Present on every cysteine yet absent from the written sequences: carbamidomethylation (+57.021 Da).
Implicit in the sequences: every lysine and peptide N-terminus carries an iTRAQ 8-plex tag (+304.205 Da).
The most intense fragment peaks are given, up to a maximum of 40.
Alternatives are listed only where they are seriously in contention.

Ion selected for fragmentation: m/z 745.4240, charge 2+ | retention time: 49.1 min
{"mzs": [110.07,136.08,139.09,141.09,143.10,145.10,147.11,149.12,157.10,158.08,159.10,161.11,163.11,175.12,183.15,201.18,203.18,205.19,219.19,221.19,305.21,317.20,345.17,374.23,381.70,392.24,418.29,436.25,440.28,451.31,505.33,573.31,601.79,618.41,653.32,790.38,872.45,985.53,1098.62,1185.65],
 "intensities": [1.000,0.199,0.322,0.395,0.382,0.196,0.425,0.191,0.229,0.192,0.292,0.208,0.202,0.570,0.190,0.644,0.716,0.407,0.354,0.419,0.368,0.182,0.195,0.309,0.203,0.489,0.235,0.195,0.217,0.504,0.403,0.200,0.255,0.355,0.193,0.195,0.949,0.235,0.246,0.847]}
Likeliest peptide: SLLPLSEEAAR
ID confidence: 0.99
Other candidates: none
PTMs: only the fixed ones; Molecular formula: C58[13C]7H112N17[15N]O21; Matched intensity: 24%; Backbone bonds with an ion: 5 of 10; Observed mass: 1488.833 Da; Residues whose order the peaks leave open: P4-E8
Peak assignments: {"y8": 872.45, "y1": 175.12, "b1": 392.24, "b2": 505.33, "b3": 618.41, "y10": 1098.62, "y9": 985.53, "y3": 317.20}

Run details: The origin of the sample is Sus scrofa domesticus. Recorded for this sample: run type: fraction series; strain: Duroc x Landrace x Large White crossbred; material: longissimus dorsi skeletal muscle; multiplexed diets: control (1.31% lysine), lysine deficiency (0.83% lysine), lysine rescue, pooled reference; fraction: 14. The protease here was trypsin. For these measurements the instrument was Orbitrap Fusion and fragmentation was done by HCD.